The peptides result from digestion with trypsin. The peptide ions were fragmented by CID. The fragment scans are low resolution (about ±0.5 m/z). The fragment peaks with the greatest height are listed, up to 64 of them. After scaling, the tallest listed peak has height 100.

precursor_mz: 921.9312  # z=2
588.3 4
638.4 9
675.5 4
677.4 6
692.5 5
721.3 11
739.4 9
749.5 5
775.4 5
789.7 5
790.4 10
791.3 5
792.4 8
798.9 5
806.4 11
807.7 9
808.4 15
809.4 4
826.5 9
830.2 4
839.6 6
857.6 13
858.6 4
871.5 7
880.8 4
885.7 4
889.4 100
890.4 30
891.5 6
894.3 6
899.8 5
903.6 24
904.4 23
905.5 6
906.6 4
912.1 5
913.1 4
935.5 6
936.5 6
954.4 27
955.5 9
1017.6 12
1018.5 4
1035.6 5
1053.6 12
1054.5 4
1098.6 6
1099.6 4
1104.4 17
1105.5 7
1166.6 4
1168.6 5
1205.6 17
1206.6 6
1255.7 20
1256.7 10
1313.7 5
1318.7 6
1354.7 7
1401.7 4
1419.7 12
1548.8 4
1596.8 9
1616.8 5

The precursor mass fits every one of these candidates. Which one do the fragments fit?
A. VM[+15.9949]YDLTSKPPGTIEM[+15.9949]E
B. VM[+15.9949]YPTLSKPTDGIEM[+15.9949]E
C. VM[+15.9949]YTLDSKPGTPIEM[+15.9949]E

A, sequence VM[+15.9949]YDLTSKPPGTIEM[+15.9949]E. Match counts for b and y ions: 15 for A, 9 for B and 12 for C.

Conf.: 99%
Annotation: b5 or y5 = 638.4, y6-H2O = 677.4, b6-H2O = 721.3, b6 = 739.4, y7 = 792.4, y14²⁺ = 798.9, b7-H2O = 808.4, b7-H2O+i = 809.4, b7 = 826.5, y8 = 889.4, y8+i = 890.4, b8-H2O = 936.5, b8 = 954.4, b8+i = 955.5, y9 = 1017.6, y9+i = 1018.5, y10 = 1104.4, y10+i = 1105.5, y11 or b11 = 1205.6, y12 = 1318.7, b13-H2O = 1401.7, b13 = 1419.7, b14 = 1548.8, y14 = 1596.8